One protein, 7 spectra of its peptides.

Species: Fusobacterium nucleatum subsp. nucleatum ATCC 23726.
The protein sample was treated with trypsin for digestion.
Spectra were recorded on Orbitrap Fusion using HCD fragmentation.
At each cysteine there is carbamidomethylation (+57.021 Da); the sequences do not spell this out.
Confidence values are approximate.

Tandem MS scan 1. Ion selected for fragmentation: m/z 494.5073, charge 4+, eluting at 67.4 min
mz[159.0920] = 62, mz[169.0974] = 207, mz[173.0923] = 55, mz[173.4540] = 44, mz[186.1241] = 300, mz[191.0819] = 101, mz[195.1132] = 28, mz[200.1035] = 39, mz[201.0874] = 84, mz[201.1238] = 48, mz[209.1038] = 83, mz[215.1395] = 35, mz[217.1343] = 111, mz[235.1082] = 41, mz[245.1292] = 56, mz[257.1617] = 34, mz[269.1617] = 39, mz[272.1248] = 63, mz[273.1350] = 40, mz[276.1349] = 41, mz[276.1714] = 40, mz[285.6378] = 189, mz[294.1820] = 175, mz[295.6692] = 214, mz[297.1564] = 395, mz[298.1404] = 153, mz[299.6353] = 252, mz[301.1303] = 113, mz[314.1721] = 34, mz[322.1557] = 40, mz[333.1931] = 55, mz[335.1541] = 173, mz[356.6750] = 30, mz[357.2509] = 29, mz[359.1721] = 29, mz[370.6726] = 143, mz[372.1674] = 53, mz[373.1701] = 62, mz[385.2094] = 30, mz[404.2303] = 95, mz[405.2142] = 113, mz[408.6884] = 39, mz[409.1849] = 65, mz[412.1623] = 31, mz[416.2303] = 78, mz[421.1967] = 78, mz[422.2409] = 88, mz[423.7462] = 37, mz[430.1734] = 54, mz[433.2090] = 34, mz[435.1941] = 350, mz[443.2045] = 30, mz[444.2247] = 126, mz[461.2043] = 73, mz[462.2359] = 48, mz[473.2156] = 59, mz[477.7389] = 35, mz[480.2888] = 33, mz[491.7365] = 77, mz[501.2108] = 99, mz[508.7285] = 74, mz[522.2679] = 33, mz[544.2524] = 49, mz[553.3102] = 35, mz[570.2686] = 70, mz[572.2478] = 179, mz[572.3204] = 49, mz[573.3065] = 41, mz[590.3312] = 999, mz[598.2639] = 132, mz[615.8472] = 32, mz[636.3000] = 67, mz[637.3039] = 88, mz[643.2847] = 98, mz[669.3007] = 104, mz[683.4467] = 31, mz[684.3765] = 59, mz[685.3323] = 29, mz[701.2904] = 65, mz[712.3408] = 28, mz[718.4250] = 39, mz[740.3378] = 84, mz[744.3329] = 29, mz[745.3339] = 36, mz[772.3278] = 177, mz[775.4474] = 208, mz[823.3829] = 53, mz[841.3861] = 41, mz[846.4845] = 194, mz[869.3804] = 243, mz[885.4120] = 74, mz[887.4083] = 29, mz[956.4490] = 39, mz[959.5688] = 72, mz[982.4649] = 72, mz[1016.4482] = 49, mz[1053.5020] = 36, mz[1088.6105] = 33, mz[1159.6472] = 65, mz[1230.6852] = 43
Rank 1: FPAEYHAAELAGKPAQFK
Conf.: almost certain
Peak labels: 590.3312: y5, 297.1564: PAQ internal, 295.6692: y5++, 775.4474: y7, 846.4845: y8, 294.1820: y2, 298.1404: PAE internal, 598.2639: PAEYH internal, 444.2247: PAQF internal, 405.2142: y3-NH3, 217.1343: a2, 669.3007: PAEYHA internal, 501.2108: AEYH internal, 404.2303: y3-H2O, 422.2409: y3, 508.7285: b9++, 461.2043: PAEY internal, 959.5688: y9, 1159.6472: y11, 409.1849: HAAE internal, 272.1248: AAE internal, 373.1701: b6++, 684.3765: y13++, 245.1292: b2, 430.1734: EYH internal, 372.1674: YHA internal, 1016.4482: b9, 1230.6852: y12, 573.3065: y5-NH3, 276.1714: y2-H2O, 408.6884: b7++, 718.4250: y6, 423.7462: y8++, 745.3339: b6, 257.1617: AGK internal, 314.1721: AEL internal, 480.2888: y9++, 1088.6105: y10, 615.8472: y12++, 412.1623: EYH-H2O internal, 385.2094: AAEL internal, 443.2045: YHAA internal, 887.4083: b8

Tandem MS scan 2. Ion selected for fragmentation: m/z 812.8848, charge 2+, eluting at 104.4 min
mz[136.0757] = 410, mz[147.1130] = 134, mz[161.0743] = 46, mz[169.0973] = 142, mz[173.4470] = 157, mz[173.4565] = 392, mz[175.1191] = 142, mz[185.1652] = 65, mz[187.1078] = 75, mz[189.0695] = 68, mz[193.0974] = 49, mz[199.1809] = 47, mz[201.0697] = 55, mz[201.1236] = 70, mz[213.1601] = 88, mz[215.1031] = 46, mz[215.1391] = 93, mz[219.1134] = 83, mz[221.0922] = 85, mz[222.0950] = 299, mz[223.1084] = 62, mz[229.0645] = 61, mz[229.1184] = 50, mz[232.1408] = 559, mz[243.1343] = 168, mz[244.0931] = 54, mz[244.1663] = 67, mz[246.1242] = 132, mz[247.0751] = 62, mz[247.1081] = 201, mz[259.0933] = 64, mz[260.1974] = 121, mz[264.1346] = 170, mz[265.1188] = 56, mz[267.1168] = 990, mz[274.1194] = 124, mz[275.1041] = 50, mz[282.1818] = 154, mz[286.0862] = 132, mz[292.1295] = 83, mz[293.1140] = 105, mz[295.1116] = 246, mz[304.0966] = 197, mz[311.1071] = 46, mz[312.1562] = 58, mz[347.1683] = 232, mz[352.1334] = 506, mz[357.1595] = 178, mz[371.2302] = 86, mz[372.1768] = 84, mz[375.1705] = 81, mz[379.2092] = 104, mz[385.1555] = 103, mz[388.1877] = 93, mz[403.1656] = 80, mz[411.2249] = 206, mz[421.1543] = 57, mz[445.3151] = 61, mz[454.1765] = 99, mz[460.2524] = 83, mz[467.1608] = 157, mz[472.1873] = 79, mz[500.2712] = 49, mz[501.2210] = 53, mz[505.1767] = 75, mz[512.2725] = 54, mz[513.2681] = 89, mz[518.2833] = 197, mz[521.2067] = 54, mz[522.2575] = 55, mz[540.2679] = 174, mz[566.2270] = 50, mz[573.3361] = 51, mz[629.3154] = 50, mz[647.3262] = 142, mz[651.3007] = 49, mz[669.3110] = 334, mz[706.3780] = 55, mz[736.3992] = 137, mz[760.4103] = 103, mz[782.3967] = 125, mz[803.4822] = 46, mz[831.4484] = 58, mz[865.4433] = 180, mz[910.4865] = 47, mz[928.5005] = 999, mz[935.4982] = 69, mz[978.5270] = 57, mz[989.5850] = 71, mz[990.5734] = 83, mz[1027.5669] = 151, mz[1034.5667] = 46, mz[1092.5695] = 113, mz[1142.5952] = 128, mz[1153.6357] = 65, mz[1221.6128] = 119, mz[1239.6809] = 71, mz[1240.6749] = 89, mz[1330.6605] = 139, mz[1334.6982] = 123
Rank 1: MYGMDVPALEEELK
Conf.: almost certain
Peak labels: 928.5005: y8, 267.1168: a2, 352.1334: b3, 136.0757: imm Y, 669.3110: PALEEE internal, 295.1116: b2, 411.2249: PALE internal, 518.2833: y4, 304.0966: GMD internal, 540.2679: PALEE internal, 467.1608: YGMD internal, 282.1818: PAL internal, 1027.5669: y9, 647.3262: y5, 1330.6605: y12, 147.1130: y1, 1142.5952: y10, 260.1974: y2, 760.4103: y6, 371.2302: y3-H2O, 372.1768: LEE internal, 403.1656: GMDV internal, 831.4484: y7, 312.1562: DVP internal, 501.2210: LEEE internal, 629.3154: y5-H2O, 500.2712: y4-H2O, 910.4865: y8-H2O

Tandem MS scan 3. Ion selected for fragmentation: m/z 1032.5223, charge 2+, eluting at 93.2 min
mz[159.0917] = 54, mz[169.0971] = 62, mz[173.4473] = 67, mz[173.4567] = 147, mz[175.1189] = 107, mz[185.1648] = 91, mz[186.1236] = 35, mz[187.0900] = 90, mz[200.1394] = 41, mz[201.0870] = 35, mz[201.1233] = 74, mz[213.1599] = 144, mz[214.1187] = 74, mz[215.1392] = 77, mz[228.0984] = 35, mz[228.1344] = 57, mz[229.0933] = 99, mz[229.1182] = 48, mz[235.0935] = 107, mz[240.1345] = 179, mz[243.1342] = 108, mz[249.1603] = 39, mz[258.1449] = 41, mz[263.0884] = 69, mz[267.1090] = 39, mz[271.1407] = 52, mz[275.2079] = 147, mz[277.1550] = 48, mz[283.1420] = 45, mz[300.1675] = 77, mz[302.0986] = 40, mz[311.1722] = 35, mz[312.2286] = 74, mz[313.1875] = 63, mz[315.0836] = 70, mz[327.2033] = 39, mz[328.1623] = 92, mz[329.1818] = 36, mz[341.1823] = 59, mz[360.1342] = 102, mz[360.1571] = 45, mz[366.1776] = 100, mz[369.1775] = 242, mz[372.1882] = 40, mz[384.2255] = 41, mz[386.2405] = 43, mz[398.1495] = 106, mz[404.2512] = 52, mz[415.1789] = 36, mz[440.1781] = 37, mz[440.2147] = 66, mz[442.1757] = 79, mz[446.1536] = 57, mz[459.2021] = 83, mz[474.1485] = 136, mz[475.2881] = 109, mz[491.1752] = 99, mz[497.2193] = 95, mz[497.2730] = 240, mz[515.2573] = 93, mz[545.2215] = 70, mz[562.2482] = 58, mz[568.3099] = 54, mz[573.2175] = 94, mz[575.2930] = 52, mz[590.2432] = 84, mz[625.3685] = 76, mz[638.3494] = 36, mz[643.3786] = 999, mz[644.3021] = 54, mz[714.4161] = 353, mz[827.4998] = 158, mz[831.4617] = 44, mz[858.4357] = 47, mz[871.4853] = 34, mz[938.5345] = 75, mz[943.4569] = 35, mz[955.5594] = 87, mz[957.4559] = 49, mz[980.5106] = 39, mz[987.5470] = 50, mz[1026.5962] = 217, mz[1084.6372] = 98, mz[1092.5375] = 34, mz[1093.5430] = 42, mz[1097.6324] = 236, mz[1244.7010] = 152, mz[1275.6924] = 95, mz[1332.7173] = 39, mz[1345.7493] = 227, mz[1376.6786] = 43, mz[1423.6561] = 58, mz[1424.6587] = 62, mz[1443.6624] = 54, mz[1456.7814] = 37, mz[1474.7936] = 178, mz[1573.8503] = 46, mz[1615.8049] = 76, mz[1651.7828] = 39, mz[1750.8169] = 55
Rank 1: MMGGNVETFAAQLAPAAEKK
Conf.: almost certain
Peak labels: 643.3786: y6, 714.4161: y7, 369.1775: PAAE internal, 497.2730: PAAEK internal, 1097.6324: y11, 1345.7493: y13, 1026.5962: y10, 240.1345: APA internal, 1474.7936: y14, 827.4998: y8, 1244.7010: y12, 275.2079: y2, 474.1485: b5-NH3, 475.2881: y4, 235.0935: a2, 360.1342: MGGN internal, 491.1752: b5, 229.0933: GGN internal, 573.2175: b6-NH3, 328.1623: GGNV internal, 955.5594: y9, 590.2432: b6, 625.3685: y6-H2O, 938.5345: y9-NH3, 201.1233: VE-CO internal, 214.1187: NV internal, 263.0884: b2, 313.1875: AQL internal, 169.0971: AP internal, 562.2482: a6, 271.1407: GNV internal, 404.2512: y3, 229.1182: VE internal, 1573.8503: y15, 386.2405: y3-H2O, 258.1449: EK internal, 384.2255: AAQL internal, 302.0986: b3-H2O, 1456.7814: y14-H2O, 329.1818: AEK internal, 201.0870: AE internal, 311.1722: APAA internal, 186.1236: NV-CO internal

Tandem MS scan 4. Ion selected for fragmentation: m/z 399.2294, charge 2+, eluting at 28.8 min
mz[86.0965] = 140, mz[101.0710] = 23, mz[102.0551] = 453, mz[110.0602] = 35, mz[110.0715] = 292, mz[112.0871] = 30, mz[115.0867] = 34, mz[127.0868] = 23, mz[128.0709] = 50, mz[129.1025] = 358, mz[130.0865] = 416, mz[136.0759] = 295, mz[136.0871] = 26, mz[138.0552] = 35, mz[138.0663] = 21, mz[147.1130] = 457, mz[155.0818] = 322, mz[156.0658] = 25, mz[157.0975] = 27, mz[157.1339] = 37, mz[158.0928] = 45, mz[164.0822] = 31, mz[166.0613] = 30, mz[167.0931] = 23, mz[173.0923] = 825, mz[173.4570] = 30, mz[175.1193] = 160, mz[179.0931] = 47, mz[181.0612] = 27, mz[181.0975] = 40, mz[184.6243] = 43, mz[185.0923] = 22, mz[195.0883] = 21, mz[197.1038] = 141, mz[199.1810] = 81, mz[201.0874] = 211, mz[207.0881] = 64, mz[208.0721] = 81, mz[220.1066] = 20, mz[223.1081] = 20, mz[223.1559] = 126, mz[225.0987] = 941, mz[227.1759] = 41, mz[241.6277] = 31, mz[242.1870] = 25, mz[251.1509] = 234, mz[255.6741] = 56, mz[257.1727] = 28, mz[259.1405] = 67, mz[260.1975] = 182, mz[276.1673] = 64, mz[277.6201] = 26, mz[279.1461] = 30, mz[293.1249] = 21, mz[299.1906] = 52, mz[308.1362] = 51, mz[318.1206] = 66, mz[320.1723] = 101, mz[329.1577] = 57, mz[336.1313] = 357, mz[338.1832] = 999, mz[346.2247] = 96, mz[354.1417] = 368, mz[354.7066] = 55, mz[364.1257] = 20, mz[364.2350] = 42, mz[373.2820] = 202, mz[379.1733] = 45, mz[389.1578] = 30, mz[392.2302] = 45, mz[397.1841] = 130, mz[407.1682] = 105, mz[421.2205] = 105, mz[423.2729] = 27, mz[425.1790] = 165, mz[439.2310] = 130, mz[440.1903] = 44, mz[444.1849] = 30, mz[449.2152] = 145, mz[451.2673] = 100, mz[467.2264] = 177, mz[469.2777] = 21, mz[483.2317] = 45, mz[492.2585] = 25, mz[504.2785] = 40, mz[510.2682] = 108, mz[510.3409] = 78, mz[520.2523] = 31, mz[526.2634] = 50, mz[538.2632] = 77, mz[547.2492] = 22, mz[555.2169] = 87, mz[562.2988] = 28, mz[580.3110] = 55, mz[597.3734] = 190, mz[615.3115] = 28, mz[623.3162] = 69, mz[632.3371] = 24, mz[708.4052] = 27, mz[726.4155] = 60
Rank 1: AESHLLK
Conf.: almost certain
Peak labels: 338.1832: SHL internal, 173.0923: a2, 147.1130: y1, 102.0551: imm E, 130.0865: y1-NH3, 354.1417: ESH internal, 129.1025: y1-H2O, 336.1313: ESH-H2O internal, 110.0715: imm H, 201.0874: b2, 373.2820: y3, 597.3734: y5, 260.1975: y2, 467.2264: ESHL internal, 425.1790: b4, 86.0965: imm L/I, 397.1841: a4, 510.2682: a5, 407.1682: b4-H2O, 320.1723: SHL-H2O internal, 451.2673: SHLL internal, 510.3409: y4, 538.2632: b5, 726.4155: y6, 255.6741: y4++, 354.7066: y6-H2O++, 299.1906: y5++, 364.2350: HLL internal, 520.2523: b5-H2O, 708.4052: y6-H2O, 242.1870: y2-H2O

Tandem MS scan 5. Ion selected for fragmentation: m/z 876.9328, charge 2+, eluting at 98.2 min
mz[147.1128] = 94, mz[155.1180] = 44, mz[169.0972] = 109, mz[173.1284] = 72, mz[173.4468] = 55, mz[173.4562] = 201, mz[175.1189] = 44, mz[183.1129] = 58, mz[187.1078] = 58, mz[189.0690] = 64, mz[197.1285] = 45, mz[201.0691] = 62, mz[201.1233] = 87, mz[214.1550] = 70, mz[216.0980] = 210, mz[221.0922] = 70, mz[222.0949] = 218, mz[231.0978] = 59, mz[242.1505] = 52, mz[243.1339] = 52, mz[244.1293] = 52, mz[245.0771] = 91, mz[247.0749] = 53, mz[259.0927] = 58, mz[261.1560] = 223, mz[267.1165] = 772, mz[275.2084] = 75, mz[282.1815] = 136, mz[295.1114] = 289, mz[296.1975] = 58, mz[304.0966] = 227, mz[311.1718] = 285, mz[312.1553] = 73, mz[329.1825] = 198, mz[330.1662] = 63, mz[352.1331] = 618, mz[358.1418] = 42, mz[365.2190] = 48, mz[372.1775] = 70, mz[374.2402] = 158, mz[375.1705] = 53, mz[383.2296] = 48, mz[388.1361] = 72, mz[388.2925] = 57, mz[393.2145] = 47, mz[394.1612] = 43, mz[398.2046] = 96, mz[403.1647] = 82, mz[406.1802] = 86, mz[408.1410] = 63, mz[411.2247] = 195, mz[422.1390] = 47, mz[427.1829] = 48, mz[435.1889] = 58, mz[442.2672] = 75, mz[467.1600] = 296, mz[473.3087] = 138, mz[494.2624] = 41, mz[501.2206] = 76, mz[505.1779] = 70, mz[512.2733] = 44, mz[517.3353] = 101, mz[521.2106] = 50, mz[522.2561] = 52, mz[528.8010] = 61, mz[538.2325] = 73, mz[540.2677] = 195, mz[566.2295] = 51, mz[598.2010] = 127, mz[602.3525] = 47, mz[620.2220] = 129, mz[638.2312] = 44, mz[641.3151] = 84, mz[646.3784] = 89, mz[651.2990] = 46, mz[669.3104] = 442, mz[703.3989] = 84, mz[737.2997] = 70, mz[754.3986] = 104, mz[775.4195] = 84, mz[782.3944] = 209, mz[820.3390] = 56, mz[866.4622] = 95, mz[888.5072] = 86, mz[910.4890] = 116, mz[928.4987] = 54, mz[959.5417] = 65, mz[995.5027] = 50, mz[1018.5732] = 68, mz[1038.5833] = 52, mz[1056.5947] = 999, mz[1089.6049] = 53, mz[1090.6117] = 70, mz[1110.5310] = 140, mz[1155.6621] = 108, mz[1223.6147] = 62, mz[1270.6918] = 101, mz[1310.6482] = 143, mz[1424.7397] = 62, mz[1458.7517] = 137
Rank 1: MYGMDVPALEEELKK
Conf.: almost certain
Peak labels: 1056.5947: y9, 267.1165: a2, 352.1331: b3, 669.3104: PALEEE internal, 467.1600: YGMD internal, 295.1114: b2, 304.0966: GMD internal, 411.2247: PALE internal, 540.2677: PALEE internal, 1458.7517: y13, 282.1815: PAL internal, 598.2010: b5, 1155.6621: y10, 517.3353: y4, 1270.6918: y11, 147.1128: y1, 646.3784: y5, 888.5072: y7, 775.4195: y6, 403.1647: GMDV internal, 501.2206: LEEE internal, 275.2084: y2, 312.1553: DVP internal, 388.1361: EEE internal, 372.1775: LEE internal, 959.5417: y8, 528.8010: y9++, 388.2925: y3, 1038.5833: y9-H2O
Likely co-fragmented peptide: ISQLSIDEYTEVLNK/2 at m/z 876.46, with 201.1233: b2, 261.1560: y2, 329.1825: b3, 374.2402: y3, 442.2672: b4, 473.3087: y4, 602.3525: y5, 703.3989: y6, 866.4622: y7, 995.5027: y8, 1110.5310: y9, 1223.6147: y10, 1310.6482: y11

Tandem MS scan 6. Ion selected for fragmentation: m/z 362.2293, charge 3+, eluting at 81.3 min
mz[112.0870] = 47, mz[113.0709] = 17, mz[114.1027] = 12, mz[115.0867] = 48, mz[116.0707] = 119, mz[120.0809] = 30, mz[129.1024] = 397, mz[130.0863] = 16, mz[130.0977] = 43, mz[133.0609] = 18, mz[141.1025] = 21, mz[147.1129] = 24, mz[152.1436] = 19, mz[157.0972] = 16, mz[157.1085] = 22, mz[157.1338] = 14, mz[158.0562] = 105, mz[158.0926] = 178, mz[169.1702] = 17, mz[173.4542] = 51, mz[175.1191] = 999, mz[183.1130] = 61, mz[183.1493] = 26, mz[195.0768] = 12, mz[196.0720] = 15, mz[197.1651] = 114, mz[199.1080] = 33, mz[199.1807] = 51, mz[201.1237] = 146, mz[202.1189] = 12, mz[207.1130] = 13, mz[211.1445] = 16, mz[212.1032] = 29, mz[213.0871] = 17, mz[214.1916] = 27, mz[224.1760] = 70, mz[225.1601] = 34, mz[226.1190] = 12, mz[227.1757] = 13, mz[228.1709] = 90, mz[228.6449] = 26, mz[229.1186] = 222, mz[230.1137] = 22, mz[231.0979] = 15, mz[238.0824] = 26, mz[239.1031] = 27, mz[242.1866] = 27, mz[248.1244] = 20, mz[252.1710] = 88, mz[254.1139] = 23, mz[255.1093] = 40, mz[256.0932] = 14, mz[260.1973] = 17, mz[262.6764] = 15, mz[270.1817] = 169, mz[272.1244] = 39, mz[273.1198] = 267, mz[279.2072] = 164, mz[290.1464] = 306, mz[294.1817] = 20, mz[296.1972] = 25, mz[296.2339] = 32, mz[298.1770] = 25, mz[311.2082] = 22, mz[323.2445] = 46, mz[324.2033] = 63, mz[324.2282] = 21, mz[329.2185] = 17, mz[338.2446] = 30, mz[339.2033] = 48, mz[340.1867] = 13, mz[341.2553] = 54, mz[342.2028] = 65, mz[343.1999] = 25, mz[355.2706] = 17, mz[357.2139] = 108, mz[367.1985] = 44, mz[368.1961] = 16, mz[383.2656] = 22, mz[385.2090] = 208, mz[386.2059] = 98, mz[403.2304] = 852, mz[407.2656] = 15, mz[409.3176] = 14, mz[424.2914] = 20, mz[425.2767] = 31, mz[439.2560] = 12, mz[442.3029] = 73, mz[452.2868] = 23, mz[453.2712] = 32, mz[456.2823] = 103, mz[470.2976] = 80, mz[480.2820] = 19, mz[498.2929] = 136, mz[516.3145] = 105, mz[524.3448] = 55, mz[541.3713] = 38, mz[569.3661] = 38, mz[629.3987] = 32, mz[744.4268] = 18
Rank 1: VKIDLILDR
Conf.: almost certain
Peak labels: 175.1191: y1, 403.2304: y3, 290.1464: y2, 273.1198: y2-NH3, 229.1186: ID internal, 158.0926: y1-NH3, 201.1237: ID-CO internal, 357.2139: KID internal, 516.3145: y4, 456.2823: b4, 386.2059: y3-NH3, 228.1709: b2, 470.2976: KIDL internal, 342.2028: IDL internal, 341.2553: b3, 199.1807: LI-CO internal, 112.0870: imm R-NH3, 323.2445: b3-H2O, 569.3661: b5, 541.3713: a5, 629.3987: y5, 214.1916: KI-CO internal, 242.1866: KI internal, 228.6449: b4++, 157.1085: y1-H2O, 324.2282: b3-NH3, 744.4268: y6, 211.1445: b2-NH3, 227.1757: LI internal, 202.1189: y3++, 439.2560: b4-NH3

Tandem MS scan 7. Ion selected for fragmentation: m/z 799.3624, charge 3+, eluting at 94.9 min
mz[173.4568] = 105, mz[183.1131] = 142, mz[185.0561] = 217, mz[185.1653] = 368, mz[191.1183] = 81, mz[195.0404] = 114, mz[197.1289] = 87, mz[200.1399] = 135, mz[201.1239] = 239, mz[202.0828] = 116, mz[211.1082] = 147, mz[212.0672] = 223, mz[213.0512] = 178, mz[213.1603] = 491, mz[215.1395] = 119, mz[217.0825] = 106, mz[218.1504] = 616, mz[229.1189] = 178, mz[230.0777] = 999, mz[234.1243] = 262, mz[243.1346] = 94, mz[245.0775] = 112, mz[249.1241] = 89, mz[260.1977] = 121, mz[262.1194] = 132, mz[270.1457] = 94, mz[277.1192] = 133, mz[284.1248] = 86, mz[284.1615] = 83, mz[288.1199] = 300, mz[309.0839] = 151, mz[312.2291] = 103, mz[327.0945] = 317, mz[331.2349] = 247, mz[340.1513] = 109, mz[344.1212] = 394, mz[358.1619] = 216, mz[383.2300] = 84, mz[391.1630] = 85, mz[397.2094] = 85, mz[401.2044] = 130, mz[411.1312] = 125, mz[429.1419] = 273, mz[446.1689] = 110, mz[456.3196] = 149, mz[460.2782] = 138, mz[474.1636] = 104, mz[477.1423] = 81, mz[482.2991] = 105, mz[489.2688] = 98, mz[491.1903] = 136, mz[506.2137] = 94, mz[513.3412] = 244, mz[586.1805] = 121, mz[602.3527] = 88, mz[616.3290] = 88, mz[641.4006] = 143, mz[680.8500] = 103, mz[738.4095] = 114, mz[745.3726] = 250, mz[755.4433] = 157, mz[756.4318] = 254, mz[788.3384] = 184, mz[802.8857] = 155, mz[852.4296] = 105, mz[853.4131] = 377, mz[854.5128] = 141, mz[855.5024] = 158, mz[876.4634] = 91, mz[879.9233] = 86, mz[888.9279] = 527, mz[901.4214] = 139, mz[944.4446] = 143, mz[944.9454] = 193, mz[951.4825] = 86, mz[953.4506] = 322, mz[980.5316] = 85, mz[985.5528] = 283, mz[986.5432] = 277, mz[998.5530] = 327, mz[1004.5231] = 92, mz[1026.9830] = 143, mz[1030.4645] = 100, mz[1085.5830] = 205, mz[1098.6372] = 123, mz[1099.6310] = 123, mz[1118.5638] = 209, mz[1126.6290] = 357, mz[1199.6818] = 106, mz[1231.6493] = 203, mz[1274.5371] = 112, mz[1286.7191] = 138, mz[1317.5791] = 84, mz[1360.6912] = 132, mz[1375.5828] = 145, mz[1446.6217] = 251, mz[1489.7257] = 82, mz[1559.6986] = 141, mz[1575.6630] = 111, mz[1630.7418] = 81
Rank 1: DNNFEATDEELNQRMEEIAK
Conf.: almost certain
Peak labels: 230.0777: b2, 218.1504: y2, 888.9279: y15++, 344.1212: b3, 853.4131: y14++, 953.4506: y16++, 327.0945: b3-NH3, 288.1199: ATD internal, 745.3726: y12++, 331.2349: y3, 201.1239: y2-NH3, 212.0672: b2-H2O, 1118.5638: y9, 1231.6493: y10, 944.9454: y16-H2O++ 13C, 213.0512: b2-NH3, 802.8857: y13++, 944.4446: y16-H2O++, 1026.9830: y17++, 460.2782: y4, 491.1903: b4, 200.1399: y2-H2O, 1360.6912: y11, 202.0828: a2, 474.1636: b4-NH3, 680.8500: y11++, 1004.5231: y8, 876.4634: y7, 616.3290: y10++, 879.9233: y15-H2O++, 391.1630: NFE internal, 1489.7257: y12
Likely co-fragmented peptide: LVVSTIMVNQGPVLK/2 at m/z 799.47, with 213.1603: b2, 260.1977: y2, 312.2291: b3, 456.3196: y4, 513.3412: y5, 641.4006: y6, 755.4433: y7, 854.5128: y8, 985.5528: y9, 1098.6372: y10, 1199.6818: y11, 1286.7191: y12

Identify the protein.
Trigger factor (tig, Q8R5Z2).

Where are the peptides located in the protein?
AESHLLK (183-189), FPAEYHAAELAGKPAQFK (218-235), MMGGNVETFAAQLAPAAEKK (334-353), VKIDLILDR (354-362), DNNFEATDEELNQRMEEIAK (366-385), MYGMDVPALEEELK (386-399), MYGMDVPALEEELKK (386-400).

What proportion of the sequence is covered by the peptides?
The sequence coverage is 89 of 429 residues, equal to 21%.